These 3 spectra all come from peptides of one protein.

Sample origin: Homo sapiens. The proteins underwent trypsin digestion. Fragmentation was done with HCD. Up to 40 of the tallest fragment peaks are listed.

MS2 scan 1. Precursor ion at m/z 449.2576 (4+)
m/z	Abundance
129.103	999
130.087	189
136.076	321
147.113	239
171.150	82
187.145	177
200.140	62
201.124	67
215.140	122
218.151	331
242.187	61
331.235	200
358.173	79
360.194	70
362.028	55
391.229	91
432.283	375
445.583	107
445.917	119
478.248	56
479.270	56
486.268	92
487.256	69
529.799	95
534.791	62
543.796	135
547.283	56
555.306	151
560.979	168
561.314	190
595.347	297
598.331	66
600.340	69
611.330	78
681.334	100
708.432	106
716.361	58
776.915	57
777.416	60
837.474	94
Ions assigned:
129.103,y1-H2O+
130.087,y1-NH3+
136.076,Imm-Y
147.113,y1+
187.145,internal TL-CO
200.140,y2-H2O+
201.124,y2-NH3+
215.140,internal TL
218.151,y2+
242.187,b2+
331.235,y3+
358.173,internal KND
432.283,y4+
479.270,b8++
486.268,internal KNDK
534.791,b9-H2O++
543.796,b9++
560.979,y14+++
561.314,y14+++ 13C
595.347,y5+
598.331,y10++
600.340,b10++
708.432,y6+
776.915,y13++
777.416,y13++ 13C
837.474,y7+
First choice: IKNDKTEKEIYTLAK
Conf.: firm, 99%

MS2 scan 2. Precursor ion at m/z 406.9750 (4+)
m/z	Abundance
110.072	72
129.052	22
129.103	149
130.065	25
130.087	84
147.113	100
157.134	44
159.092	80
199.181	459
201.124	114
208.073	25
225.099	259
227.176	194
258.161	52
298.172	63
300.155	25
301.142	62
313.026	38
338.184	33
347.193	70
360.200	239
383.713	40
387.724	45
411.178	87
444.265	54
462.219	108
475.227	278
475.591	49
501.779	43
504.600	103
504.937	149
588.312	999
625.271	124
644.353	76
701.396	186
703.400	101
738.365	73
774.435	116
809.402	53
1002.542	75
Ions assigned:
110.072,Imm-H
129.103,y1-H2O+
130.087,y1-NH3+
147.113,y1+
159.092,Imm-W
201.124,b2+
300.155,internal DIA
338.184,b3+
347.193,y3+
387.724,y7++
411.178,internal SHW
444.265,y8++
462.219,y4+
475.591,y12+++
501.779,y9++
504.600,y13+++
504.937,y13+++ 13C
644.353,y11++
703.400,y6+
738.365,b6+
774.435,y7+
1002.542,y9+
First choice: LSHWVDIALKDAEK
Conf.: firm, 99%

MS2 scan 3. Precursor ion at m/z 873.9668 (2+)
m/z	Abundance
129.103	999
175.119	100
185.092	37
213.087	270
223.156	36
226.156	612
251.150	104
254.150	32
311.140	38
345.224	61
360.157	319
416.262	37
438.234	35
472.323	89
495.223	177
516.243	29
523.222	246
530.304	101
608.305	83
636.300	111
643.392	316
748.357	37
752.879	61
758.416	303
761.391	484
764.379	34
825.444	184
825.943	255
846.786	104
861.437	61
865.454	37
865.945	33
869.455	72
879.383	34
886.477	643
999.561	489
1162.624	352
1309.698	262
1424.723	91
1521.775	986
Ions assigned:
175.119,y1+
185.092,internal PD-CO
213.087,internal PD
226.156,b2+
311.140,internal FY
345.224,y3+
360.157,internal PDF
416.262,y4+
438.234,b4+
523.222,internal PDFY
530.304,y5+
636.300,internal PDFYI
643.392,y6+
748.357,b6+
752.879,y13-NH3++
758.416,y7+
761.391,y13++
825.444,y14++
825.943,y14++ 13C
865.454,parent-NH3++
869.455,y8-NH3+
886.477,y8+
999.561,y9+
1162.624,y10+
1309.698,y11+
1424.723,y12+
1521.775,y13+
First choice: PKPDFYIQDINAGLR
Conf.: firm, 99%

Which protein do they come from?
tRNA:m(4)X modification enzyme TRM13 homolog (TRMT13, Q9NUP7).

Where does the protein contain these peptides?
PKPDFYIQDINAGLR (85-99), LSHWVDIALKDAEK (196-209), IKNDKTEKEIYTLAK (299-313).

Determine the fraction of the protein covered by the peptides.
Coverage 9% (44/481 residues).